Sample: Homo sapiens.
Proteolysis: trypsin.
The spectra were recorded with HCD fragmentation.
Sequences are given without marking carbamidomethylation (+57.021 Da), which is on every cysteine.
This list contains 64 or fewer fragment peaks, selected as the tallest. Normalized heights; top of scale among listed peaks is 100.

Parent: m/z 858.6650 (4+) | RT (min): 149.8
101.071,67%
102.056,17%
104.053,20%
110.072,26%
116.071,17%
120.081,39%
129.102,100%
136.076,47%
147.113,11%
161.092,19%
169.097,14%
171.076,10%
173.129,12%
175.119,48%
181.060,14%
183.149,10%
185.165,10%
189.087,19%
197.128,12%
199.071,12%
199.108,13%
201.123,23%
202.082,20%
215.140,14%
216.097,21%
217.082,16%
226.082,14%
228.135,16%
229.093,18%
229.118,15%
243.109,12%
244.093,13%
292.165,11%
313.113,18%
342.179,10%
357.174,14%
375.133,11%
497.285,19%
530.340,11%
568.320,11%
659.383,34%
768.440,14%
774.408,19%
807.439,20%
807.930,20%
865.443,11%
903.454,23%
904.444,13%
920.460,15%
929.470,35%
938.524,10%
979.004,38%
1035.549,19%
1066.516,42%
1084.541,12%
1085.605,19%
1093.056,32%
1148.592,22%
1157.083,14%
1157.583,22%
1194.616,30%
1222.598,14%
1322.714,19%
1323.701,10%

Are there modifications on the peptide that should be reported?
Modifications to report: none.

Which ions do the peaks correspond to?
mz,ion
175.119,y1 +R
530.340,y4 +INK
659.383,y5 +E
774.408,y6 +D
903.454,y7 +E
1066.516,y8 +Y
1194.616,y9 +K
1322.714,y10 +K
807.439,y12^2 +YK
929.470,y14^2 +ED
979.004,y15^2 +V
1035.549,y16^2 +L
1093.056,y17^2 +D
1157.083,y18^2 +Q
1222.598,y19^2 +M
189.087,b2 +TS
920.460,y14-18^2
1084.541,y17-17^2
1148.592,y18-17^2
171.076,b2-18
161.092,a2
199.071,SE-18 internal
201.123,DL-28 internal
202.082,NS internal
216.097,SQ internal
217.082,SE internal
228.135,LN internal
229.093,NN internal
229.118,DL internal
243.109,QN internal
244.093,QD internal
292.165,YK internal
342.179,LNN internal
375.133,MQD internal
101.071,Q immonium
102.056,E immonium
104.053,M immonium
136.076,Y immonium
1157.583,y18^2 isotope

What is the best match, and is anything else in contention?
TSQNSELNNMQDLVEDYKKKYEDEINKR
Probability correct: 0.99

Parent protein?
Keratin, type II cytoskeletal 2 epidermal (KRT2, P35908), residues 248 to 275.